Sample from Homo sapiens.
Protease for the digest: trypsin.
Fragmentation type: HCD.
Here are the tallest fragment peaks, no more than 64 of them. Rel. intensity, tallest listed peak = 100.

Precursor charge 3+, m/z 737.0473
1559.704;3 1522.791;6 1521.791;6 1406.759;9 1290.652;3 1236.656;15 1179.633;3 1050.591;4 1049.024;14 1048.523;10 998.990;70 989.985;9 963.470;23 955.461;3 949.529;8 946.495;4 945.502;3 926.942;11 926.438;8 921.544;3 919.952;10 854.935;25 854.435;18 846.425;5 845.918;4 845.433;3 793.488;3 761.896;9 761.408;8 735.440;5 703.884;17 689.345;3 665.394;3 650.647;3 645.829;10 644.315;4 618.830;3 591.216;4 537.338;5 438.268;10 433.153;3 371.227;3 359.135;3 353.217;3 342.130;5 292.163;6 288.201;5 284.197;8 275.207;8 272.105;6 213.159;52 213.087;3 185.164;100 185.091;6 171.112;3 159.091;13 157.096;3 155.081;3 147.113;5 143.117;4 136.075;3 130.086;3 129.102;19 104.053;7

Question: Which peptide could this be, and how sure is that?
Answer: IVASMWDGLGEEQKQVYKK (prob. 0.99)

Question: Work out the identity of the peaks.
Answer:
y1	147.113
y2	275.207
y3	438.268
y4	537.338
y5	665.394
y6	793.488
y7	921.544
y8	1050.591
y9	1179.633
y10	1236.656
y10^2	618.830
y12	1406.759
y12^2	703.884
y13	1521.791
y14^2	854.435
y15^2	919.952
y16^2	963.470
y17^2	998.990
y18^2	1048.523
b2	213.159
b3	284.197
b4	371.227
y1-H2O	129.102
y1-NH3	130.086
y14-H2O^2	845.433
y14-NH3^2	845.918
y17-H2O^2	989.985
b4-H2O	353.217
b9-H2O	955.461
a2	185.164
int VA-CO	143.117
int VA	171.112
int YK	292.163
int WDG	359.135
int MWD	433.153
immonium M	104.053
immonium Y	136.075
immonium W	159.091
y14-NH3^2+i	846.425
y14^2+i	854.935
y18^2+i	1049.024
y13+i	1522.791

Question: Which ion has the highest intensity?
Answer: m/z 185.164 is assigned as a2, that is, the first 2 residues (IV), charge 1+, minus CO.